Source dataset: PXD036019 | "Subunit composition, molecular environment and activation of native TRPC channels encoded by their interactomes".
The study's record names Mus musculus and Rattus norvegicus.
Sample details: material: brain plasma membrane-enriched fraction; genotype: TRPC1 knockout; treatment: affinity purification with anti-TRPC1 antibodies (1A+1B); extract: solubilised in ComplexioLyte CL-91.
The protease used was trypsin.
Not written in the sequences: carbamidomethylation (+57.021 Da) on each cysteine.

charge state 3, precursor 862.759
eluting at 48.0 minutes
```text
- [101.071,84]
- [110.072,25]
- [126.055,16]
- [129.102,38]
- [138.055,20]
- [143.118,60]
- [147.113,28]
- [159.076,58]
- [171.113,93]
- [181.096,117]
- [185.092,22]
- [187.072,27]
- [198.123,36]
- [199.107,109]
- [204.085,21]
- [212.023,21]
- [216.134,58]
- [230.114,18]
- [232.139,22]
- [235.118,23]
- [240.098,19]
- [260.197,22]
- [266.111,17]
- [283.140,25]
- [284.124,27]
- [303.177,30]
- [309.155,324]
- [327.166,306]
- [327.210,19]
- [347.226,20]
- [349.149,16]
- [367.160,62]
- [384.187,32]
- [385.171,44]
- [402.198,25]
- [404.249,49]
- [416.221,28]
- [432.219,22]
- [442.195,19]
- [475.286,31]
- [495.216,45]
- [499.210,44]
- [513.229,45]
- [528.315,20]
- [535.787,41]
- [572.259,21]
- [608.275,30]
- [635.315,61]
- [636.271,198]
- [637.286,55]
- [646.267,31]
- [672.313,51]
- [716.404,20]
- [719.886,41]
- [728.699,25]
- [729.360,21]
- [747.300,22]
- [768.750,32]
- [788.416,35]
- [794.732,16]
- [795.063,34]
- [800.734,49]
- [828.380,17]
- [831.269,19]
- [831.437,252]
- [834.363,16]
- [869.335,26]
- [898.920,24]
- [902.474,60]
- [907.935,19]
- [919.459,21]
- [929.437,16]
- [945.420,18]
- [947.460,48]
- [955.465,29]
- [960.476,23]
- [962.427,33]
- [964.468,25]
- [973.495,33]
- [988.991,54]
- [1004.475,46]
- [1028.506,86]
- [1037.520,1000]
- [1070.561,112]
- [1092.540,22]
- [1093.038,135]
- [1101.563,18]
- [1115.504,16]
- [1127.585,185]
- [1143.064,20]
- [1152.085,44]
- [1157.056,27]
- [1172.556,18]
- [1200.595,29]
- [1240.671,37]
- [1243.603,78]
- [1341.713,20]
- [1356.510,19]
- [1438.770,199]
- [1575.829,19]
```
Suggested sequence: DAPTQPGSQEHPTLGPAAPVCAGSLK (0.99)
Molecular formula: C110H176N32O38S
Calculated monoisotopic mass: 2585.2544 Da
Cleavages seen: 20 of 25
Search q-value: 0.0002
Protein: Dendrin (Ddn, Q80TS7)
Residues: 560-585
Protein's organism: Mus musculus
Order taken from the database: D1-A2, S8-E10, P16-A17, P19-V20
Peaks accounted for: y21++ = 1037.520, y6-H2O++ = 309.155, int PTQ = 327.166, y8 = 831.437, y15 = 1438.770, int PGSQEH = 636.271, y12 = 1127.585, y22-NH3++ = 1093.038, int PT-H2O = 181.096, y11 = 1070.561, int PT = 199.107, int LG = 171.113, y21-H2O++ = 1028.506, imm Q = 101.071, b4-H2O = 367.160, y6 = 635.315, y9 = 902.474, int LG-CO = 143.118, a2 = 159.076, y20++ = 988.991, y24+++ = 800.734, y4 = 404.249, b5 = 513.229, b5-H2O = 495.216, b4 = 385.171, int PGSQE = 499.210, y23++ = 1152.085, y11++ = 535.787, y15++ = 719.886, y1-H2O = 129.102, y13 = 1240.671, y16++ = 788.416, int TQPG = 384.187, y5 = 475.286, y24++ = 1200.595, y8++ = 416.221, y1 = 147.113, b3 = 284.124, b2 = 187.072, int QPG = 283.140, imm H = 110.072, y19++ = 960.476, int HP = 235.118, y2 = 260.197, y22-H2O++ = 1092.540, y23-H2O++ = 1143.064, y14 = 1341.713, y3 = 347.226, y16 = 1575.829, int TQ = 230.114, y22++ = 1101.563, b3-H2O = 266.111